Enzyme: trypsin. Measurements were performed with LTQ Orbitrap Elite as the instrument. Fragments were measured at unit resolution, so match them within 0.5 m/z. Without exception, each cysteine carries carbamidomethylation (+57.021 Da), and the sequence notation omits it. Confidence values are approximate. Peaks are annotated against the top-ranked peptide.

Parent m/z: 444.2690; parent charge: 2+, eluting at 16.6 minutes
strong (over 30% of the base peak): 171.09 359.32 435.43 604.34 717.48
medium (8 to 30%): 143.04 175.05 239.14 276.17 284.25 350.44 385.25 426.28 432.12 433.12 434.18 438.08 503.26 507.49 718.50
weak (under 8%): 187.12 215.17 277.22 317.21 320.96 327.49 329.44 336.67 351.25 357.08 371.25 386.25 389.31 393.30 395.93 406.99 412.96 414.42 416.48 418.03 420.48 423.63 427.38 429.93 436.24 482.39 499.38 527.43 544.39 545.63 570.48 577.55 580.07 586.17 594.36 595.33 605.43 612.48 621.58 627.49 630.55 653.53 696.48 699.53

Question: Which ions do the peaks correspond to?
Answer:
143.04,a2
171.09,b2
175.05,y1
276.17,y2
284.25,b3
350.44,y6-H2O(2+)
359.32,y6(2+)
371.25,y3-H2O
385.25,b4
386.25,b4+i
389.31,y3
435.43,precursor-H2O(2+)
499.38,b5
503.26,y4
594.36,b6-H2O
604.34,y5
605.43,y5+i
612.48,b6
696.48,b7-NH3
717.48,y6
718.50,y6+i

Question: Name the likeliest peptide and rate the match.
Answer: AVLTNLTR
ID confidence: 0.99
Other contenders: -

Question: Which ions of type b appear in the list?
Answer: b2, b3, b4, b5 and b6.